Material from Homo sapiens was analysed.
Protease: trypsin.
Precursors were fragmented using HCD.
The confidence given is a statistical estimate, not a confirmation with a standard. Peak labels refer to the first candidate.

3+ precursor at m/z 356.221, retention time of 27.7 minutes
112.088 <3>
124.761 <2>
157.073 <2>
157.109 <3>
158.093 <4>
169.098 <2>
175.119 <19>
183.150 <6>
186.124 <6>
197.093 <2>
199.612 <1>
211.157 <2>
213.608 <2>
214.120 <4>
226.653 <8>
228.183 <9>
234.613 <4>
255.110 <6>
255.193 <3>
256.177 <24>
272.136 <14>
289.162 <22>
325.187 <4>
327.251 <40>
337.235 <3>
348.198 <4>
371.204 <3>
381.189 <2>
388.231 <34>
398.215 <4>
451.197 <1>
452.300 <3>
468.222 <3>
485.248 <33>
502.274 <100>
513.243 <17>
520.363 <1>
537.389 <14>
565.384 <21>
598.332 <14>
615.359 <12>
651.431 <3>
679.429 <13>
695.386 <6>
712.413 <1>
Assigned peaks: 175.119 is y1 +R, 289.162 is y2 +N, 388.231 is y3 +V, 502.274 is y4 +N, 615.359 is y5 +L, 712.413 is y6 +P, 256.177 is b2 +RV, 452.300 is b4 +VP, 226.653 is b4++, 565.384 is b5 +L, 679.429 is b6 +N, 157.109 is y1-H2O, 158.093 is y1-NH3, 272.136 is y2-NH3, 371.204 is y3-NH3, 485.248 is y4-NH3, 598.332 is y5-NH3, 695.386 is y6-NH3, 348.198 is y6-NH3++, 337.235 is b3-H2O, 228.183 is a2, 327.251 is a3, 537.389 is a5, 651.431 is a6, 186.124 is internal-NV-CO, 214.120 is internal-NV, 325.187 is internal-PLN, 112.088 is immonium R-NH3
Top candidate: RVVPLNVNR - 0.99
Modifications: none | Elemental formula: C46H83N17O12 | Explained intensity: 87% | Backbone bonds with an ion: 7 of 8 | From protein: Transmembrane protease serine 11A (TMPRSS11A, Q6ZMR5) | Taxon: Homo sapiens | Neutral mass: 1065.641 Da | Order not shown by the fragments: R1-V2